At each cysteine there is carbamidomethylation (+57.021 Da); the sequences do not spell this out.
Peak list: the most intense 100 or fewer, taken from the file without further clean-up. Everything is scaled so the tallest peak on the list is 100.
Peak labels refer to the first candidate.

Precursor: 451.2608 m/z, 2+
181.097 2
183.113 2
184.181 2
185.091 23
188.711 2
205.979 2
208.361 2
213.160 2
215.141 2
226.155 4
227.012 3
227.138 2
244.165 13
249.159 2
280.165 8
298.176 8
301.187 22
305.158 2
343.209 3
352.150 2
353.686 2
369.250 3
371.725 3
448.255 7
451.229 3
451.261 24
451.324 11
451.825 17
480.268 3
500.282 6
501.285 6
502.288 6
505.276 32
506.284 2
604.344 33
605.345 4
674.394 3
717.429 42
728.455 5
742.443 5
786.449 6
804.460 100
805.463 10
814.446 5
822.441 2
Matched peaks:
| m/z | ion |
|---|---|
| 185.091 | b(2) |
| 213.160 | internal LV |
| 226.155 | y(2)-H2O |
| 227.138 | y(2)-NH3 |
| 244.165 | y(2) |
| 280.165 | b(3)-H2O |
| 298.176 | b(3) |
| 301.187 | y(3) |
| 448.255 | y(4) |
| 451.261 | p²⁺ |
| 505.276 | y(5) |
| 506.284 | y(5) 13C |
| 604.344 | y(6) |
| 605.345 | y(6) 13C |
| 717.429 | y(7) |
| 786.449 | y(8)-H2O |
| 804.460 | y(8) |
| 805.463 | y(8) 13C |
Suggested sequence: PSLVGFGPK
Match confidence: very strong, 99%
Mods: none; Calculated monoisotopic mass: 900.5069 Da; Mass error: +0.2 ppm; Share of listed intensity explained: 77%; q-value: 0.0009; Species: Chaetomium thermophilum; Observed mass: 900.507 Da; Stretches of unproven order: P8-K9

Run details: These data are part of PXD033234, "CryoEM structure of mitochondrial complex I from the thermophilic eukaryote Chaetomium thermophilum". Sample from Thermochaetoides thermophila. Sample conditions: material: purified mitochondrial complex I. The peptides result from digestion with trypsin. Spectra from Orbitrap Fusion Lumos, fragmentation method HCD.